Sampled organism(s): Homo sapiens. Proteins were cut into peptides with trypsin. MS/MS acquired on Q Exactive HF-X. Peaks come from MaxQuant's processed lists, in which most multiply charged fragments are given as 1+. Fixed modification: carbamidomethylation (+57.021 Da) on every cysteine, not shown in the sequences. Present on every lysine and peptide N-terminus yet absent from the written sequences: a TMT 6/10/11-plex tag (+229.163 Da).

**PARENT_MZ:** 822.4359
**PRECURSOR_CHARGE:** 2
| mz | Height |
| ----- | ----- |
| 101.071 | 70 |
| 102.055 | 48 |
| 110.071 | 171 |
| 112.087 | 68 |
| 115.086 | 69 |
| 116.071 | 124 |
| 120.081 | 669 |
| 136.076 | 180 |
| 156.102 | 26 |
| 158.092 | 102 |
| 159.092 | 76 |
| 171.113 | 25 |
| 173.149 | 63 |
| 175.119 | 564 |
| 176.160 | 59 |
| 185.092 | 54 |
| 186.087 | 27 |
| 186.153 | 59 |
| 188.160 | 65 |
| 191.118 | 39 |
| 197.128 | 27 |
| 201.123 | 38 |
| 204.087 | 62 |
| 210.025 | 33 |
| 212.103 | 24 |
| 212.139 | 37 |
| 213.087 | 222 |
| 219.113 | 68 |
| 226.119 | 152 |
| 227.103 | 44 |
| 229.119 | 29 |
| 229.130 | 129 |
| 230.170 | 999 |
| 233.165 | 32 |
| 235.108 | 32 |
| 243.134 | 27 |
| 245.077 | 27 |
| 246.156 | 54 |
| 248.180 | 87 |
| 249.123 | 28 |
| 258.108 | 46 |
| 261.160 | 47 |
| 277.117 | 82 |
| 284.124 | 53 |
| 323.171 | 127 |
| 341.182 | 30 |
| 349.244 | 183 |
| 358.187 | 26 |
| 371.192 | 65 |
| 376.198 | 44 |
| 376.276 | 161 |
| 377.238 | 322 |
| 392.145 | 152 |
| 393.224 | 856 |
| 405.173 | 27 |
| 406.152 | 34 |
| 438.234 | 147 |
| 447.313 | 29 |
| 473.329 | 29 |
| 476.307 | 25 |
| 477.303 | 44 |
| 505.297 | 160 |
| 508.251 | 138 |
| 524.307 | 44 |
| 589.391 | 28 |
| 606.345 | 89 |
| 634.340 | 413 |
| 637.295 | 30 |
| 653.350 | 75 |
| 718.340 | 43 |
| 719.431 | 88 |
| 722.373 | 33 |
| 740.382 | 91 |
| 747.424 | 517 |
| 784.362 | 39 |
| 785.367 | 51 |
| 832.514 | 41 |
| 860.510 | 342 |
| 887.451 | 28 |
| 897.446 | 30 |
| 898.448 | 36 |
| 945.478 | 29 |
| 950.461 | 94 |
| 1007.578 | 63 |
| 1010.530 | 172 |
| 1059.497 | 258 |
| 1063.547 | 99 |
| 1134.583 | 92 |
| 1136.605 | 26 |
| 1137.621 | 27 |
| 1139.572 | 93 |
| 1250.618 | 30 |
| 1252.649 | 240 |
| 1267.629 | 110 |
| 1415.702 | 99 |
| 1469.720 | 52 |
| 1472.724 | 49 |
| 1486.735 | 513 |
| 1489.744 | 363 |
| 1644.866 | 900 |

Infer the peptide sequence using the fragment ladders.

The precursor sits at m/z 822.4359 with charge 2+, so the neutral mass is 1642.857 Da.

y series read C-terminus first; origin at water plus a proton (19.018):
y1 175.119: +156.101 = R
y2 246.156: +71.037 = A
y3 393.224: +147.068 = F
y4 508.251: +115.027 = D
y5 637.295: +129.044 = E
y6 784.362: +147.067 = F
y7 897.446: +113.084 = L/I
y8 1010.530: +113.084 = L/I
y9 1139.572: +129.042 = E
y10 1267.629: +128.057 = Q
The whole peptide (MH+) lies 376.24 above the last y ion, matching F with the terminal +229.16

b series read N-terminus first; origin at a proton (1.007):
b1 377.238: +376.231 = F with the terminal +229.16
b2 505.297: +128.059 = Q
b3 634.340: +129.043 = E
b4 747.424: +113.084 = L/I
b5 860.510: +113.086 = L/I
b6 1007.578: +147.068 = F

The peptide comes out as FQELIFEDFAR, calculated mass 1642.856 Da. The mass differences alone cannot distinguish L from I.

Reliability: secure
Peaks accounted for:
101.07  immonium Q
102.06  immonium E
112.09  immonium R-NH3
120.08  immonium F
158.09  y1-NH3
175.12  y1
191.12  FA-CO internal
219.11  FA internal
229.13  y2-NH3
230.17  intact tag
233.17  IF-CO internal
243.13  EL internal
245.08  ED internal
246.16  y2
249.12  FE-CO internal
258.11  QE internal
261.16  IF internal
277.12  FE internal
349.24  a1
371.19  QEL internal
376.20  y3-NH3
377.24  b1
392.15  FED internal
393.22  y3
477.30  a2
505.30  b2
508.25  y4
606.35  a3
634.34  b3
637.30  y5
719.43  a4
747.42  b4
784.36  y6
832.51  a5
860.51  b5
897.45  y7
1007.58  b6
1010.53  y8
1139.57  y9
1267.63  y10